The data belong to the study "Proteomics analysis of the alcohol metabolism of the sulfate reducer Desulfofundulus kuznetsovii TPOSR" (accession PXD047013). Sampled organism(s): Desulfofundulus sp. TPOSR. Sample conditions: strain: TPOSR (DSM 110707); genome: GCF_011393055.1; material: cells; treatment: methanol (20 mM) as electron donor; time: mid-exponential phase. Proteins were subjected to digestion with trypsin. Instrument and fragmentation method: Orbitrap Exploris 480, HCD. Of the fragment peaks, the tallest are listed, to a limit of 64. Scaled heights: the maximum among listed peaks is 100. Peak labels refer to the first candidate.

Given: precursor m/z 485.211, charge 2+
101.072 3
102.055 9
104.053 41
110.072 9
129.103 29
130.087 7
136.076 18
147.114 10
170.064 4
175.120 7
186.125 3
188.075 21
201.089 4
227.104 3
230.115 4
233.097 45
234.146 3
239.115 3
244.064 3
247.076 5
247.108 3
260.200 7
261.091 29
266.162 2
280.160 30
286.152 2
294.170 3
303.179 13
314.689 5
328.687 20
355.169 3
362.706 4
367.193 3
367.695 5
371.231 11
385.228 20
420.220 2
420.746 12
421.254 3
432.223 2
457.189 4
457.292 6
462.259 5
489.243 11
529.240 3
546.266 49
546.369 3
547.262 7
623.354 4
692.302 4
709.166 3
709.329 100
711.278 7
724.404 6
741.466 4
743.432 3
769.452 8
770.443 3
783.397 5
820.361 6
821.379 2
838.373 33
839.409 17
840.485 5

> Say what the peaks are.
175.120 y1 +R; 303.179 y2 +Q; 432.223 y3 +E; 489.243 y4 +G; 546.266 y5 +G; 709.329 y6 +Y; 355.169 y6²⁺; 838.373 y7 +E; 261.091 b2 +ME; 286.152 y2-NH3; 529.240 y5-NH3; 692.302 y6-NH3; 820.361 y7-H2O; 233.097 a2; 101.072 imm Q; 102.055 imm E; 104.053 imm M; 136.076 imm Y

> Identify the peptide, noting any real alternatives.
MEYGGEQR
Assignment confidence: 99%

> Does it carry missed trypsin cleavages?
Missed sites: 0.